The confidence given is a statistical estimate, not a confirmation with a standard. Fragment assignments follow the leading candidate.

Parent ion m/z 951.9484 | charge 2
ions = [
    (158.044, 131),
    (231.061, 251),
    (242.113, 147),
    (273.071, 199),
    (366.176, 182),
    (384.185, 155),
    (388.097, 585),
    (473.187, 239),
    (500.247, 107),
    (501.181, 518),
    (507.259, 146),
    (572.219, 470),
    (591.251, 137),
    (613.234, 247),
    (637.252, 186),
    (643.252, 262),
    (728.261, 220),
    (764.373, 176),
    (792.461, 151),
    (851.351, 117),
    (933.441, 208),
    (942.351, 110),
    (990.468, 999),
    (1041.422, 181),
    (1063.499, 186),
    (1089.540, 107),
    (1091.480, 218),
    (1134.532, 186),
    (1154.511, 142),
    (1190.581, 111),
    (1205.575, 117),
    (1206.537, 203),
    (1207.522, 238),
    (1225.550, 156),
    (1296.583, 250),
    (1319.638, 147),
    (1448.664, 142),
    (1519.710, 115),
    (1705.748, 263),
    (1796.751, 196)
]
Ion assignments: y(4) = 507.259, y(6) +WA = 764.373, y(8) +PE = 990.468, y(9) +V = 1089.540, y(10) +T = 1190.581, y(11) +E = 1319.638, y(12) +E = 1448.664, y(13) +A = 1519.710, b(3) +SGP = 242.113, b(5) +AA = 384.185, b(5)-H2O = 366.176
Match: SGPAAAEETVPEWASC(cam)LK - 0.99
Calculated mass: 1901.8829 Da; Error: -0.4 ppm; Explained intensity: 27%; Bond coverage: 9 of 17; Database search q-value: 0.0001; Measured neutral mass: 1901.882 Da

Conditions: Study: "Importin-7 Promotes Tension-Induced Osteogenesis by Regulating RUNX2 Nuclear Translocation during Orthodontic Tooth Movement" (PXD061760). Taxon: Rattus norvegicus. Conditions of this sample: material: bone marrow mesenchymal stem cells (lysate); pull-down: IgG control; extract: immunoprecipitate. Digestion was done with trypsin. Tandem mass spectra were obtained on Q Exactive. Fragment peaks have been charge-reduced to 1+ wherever their charge could be determined.